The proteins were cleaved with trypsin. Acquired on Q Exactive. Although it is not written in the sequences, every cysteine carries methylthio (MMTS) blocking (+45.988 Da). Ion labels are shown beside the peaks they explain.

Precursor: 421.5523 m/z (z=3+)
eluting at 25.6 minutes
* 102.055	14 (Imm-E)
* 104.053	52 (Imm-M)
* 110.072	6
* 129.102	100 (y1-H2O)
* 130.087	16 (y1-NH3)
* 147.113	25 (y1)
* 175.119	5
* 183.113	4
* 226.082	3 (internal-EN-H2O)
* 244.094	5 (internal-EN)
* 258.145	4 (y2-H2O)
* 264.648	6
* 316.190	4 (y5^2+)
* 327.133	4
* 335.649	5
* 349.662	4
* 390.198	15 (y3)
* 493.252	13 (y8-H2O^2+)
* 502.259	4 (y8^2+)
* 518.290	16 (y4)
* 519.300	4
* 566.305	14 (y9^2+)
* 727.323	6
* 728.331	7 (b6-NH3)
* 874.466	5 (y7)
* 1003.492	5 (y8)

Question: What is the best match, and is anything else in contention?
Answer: MKENELKNEK - confident, 99%

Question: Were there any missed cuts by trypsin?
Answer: The missed-cleavage count is 2, with no cut after K2 and K7.

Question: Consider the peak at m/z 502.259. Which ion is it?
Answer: The ion y8^2+ accounts for m/z 502.259: the last 8 residues (ENELKNEK), charge 2+.